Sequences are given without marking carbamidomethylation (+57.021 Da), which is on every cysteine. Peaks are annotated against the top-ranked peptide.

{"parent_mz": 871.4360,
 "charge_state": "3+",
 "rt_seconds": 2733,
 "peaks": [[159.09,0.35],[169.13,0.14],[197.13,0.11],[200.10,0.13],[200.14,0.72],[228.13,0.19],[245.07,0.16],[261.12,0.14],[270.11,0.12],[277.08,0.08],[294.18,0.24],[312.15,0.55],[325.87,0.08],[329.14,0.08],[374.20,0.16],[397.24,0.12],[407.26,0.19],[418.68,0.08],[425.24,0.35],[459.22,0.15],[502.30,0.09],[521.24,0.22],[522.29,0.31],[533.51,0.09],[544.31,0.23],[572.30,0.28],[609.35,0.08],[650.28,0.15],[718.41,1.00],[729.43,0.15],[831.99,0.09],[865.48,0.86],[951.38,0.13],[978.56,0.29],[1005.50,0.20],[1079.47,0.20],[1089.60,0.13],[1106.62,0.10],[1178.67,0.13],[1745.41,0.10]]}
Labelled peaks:
ion	m/z
Imm-W	159.09
int PV-CO	169.13
int PV	197.13
int AQ	200.10
a2	200.14
b2	228.13
int DE	245.07
int PY	261.12
int M[+15.9949]E	277.08
y2	294.18
int PVD	312.15
int EAQ	329.14
int PYI	374.20
y3	407.26
int PVDL	425.24
int FPVD	459.22
int IKPY	502.30
int PYIM[+15.9949]	521.24
y4	522.29
int PVDLF	572.30
int PYIM[+15.9949]E	650.28
y6	718.41
b6	729.43
y7	865.48
y8	978.56
b8	1005.50
y9-NH3	1089.60
y9	1106.62
Top hit: NIKPYIM[+15.9949]EWDEAQIFPVDLFK (secure)
PTMs: oxidation on M7
Molecular formula: C124H182N26O34S
Monoisotopic mass: 2611.3032 Da
Precursor mass error: -6.5 ppm
Share of listed intensity explained: 84%
Backbone bonds with an ion: 10 of 20
Protein's organism: Flavobacterium johnsoniae
Residues the ladder does not order: N1-I2, K3-I6, M7-E8, W9-A12, P16-V17, F20-K21

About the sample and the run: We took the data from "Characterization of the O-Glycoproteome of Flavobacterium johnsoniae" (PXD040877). The sample was prepared from Flavobacterium johnsoniae UW101. Sample conditions: strain: UW101; material: soluble fraction; extract: SDS-PAGE gel bands, trypsin digest. Protease: trypsin. Spectra were acquired on Orbitrap Fusion Lumos.